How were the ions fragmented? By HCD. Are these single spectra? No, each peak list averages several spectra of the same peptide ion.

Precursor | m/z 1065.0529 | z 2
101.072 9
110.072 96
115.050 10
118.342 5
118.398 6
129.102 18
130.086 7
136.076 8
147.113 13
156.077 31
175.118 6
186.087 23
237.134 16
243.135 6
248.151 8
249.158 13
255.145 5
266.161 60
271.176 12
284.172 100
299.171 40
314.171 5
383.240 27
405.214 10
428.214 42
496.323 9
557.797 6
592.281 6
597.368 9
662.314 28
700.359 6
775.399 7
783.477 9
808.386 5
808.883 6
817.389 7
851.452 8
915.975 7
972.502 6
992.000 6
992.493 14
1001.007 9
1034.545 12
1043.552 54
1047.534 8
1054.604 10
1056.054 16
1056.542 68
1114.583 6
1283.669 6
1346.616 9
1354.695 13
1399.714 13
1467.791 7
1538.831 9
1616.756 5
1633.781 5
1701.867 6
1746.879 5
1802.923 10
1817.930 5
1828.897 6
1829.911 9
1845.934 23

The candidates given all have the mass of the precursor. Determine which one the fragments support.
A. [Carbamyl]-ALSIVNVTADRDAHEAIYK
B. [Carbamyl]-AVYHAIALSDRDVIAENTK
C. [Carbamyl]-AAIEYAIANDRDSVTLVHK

The peptide is [Carbamyl]-AAIEYAIANDRDSVTLVHK (C). Ion types: b and y; matched: 5 for A, 4 for B and 27 for C.

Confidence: almost certain
Annotation:
| m/z | ion |
|---|---|
| 284.172 | y2 |
| 110.072 | imm H |
| 1056.542 | precursor-NH3 2+ |
| 266.161 | y2-H2O |
| 428.214 | b4 |
| 299.171 | b3 |
| 662.314 | b6 |
| 383.240 | y3 |
| 1845.934 | b17 |
| 186.087 | b2 |
| 129.102 | y1-H2O |
| 237.134 | int(VH) |
| 1056.054 | precursor-H2O 2+ |
| 1354.695 | y12 |
| 147.113 | y1 |
| 271.176 | a3 |
| 1054.604 | y9 |
| 115.050 | b1 |
| 1346.616 | b12 |
| 783.477 | y7 |
| 1538.831 | y14 |
| 1829.911 | b17-NH3 isotope |
| 597.368 | y5 |
| 496.323 | y4 |
| 851.452 | y15 2+ |
| 136.076 | imm Y |
| 130.086 | y1-NH3 |
| 1467.791 | y13 |
| 915.975 | y16 2+ |
| 775.399 | b7 |
| 817.389 | b15 2+ |
| 808.883 | b15-NH3 2+ |
| 992.000 | b18 2+ |
| 243.135 | int(IE) |
| 972.502 | y17 2+ |
| 1701.867 | y15 |
| 1828.897 | b17-NH3 |
| 1283.669 | y11 |
| 1746.879 | b16 |
| 314.171 | int(AIE) |
| 1633.781 | b15 |
| 1817.930 | a17 |
| 1616.756 | b15-NH3 |
| 808.386 | b15-H2O 2+ |